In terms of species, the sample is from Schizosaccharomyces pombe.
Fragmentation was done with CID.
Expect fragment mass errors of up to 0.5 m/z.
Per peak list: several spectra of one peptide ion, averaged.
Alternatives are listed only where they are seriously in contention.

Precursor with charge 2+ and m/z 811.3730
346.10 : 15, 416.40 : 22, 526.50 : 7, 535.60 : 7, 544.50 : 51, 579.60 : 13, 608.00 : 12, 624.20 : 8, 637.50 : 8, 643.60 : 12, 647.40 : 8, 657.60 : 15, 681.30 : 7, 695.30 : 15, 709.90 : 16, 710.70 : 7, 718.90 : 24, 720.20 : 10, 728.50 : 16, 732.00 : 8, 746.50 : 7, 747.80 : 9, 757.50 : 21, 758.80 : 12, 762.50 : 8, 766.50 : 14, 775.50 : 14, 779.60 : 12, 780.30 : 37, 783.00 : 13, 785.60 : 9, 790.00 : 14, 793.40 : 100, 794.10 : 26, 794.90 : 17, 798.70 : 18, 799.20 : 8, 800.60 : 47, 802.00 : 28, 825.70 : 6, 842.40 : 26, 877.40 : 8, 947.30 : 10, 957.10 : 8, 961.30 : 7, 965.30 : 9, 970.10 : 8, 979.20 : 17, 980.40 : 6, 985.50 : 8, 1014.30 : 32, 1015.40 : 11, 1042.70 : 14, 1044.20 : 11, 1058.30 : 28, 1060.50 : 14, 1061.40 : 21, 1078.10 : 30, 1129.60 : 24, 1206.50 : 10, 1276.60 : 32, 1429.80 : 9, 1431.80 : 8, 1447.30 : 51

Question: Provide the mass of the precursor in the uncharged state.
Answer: The calculation (m/z − 1.00728) × 2 returns 1620.731 Da.

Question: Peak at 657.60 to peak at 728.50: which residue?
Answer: The interval measures 70.90 and matches alanine (A), residue mass 71.04.

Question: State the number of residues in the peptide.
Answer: 14 amino acid residues.

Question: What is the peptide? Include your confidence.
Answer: NAC[+57.0215]FDGDNAIQQIR (near certain, 99%)

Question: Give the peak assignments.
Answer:
| m/z | ion |
|---|---|
| 416.40 | y(3) +QIR |
| 544.50 | y(4) +Q |
| 657.60 | y(5) +I |
| 728.50 | y(6) +A |
| 842.40 | y(7) +N |
| 1014.30 | y(9) +GD |
| 1129.60 | y(10) +D |
| 1276.60 | y(11) +F |
| 718.90 | y(12)^2+ +C[+57.0215] |
| 346.10 | b(3) +NAC[+57.0215] |
| 608.00 | b(5) +FD |
| 780.30 | b(7) +GD |
| 965.30 | b(9) +NA |
| 1206.50 | b(11) +IQ |
| 526.50 | y(4)-18 |
| 647.40 | b(6)-18 |
| 762.50 | b(7)-18 |
| 877.40 | b(8)-17 |
| 947.30 | b(9)-18 |
| 1060.50 | b(10)-18 |
| 1061.40 | b(10)-17 |
| 1015.40 | y(9) isotope |

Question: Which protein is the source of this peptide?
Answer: Exocyst complex component sec6 (sec6, O74846), residues 627 to 640.